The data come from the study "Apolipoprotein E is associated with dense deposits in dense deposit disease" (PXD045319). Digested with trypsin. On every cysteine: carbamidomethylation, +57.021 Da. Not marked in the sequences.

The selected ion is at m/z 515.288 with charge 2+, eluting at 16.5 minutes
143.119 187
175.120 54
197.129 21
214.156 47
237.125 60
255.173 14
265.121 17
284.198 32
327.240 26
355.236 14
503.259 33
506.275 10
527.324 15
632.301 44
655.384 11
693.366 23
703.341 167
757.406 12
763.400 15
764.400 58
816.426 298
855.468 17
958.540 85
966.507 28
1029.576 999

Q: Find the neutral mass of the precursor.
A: By the relation M = (m/z − 1.00728) × 2, M is 1028.561 Da.

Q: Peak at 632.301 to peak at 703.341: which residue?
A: The interval measures 71.040 and matches alanine (A), residue mass 71.037.

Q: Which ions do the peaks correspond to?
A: 175.120 = y1, 503.259 = y4, 632.301 = y5, 703.341 = y6, 816.426 = y7, 958.540 = y8, 214.156 = b2, 327.240 = b3, 527.324 = b5, 655.384 = b6, 855.468 = b8, 197.129 = b2-NH3, 506.275 = parent-H2O²⁺, 1029.576 = parent

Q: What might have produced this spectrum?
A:
* AK(me)LAEQAER, probability 90%

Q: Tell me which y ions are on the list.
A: y1, y4, y5, y6, y7 and y8.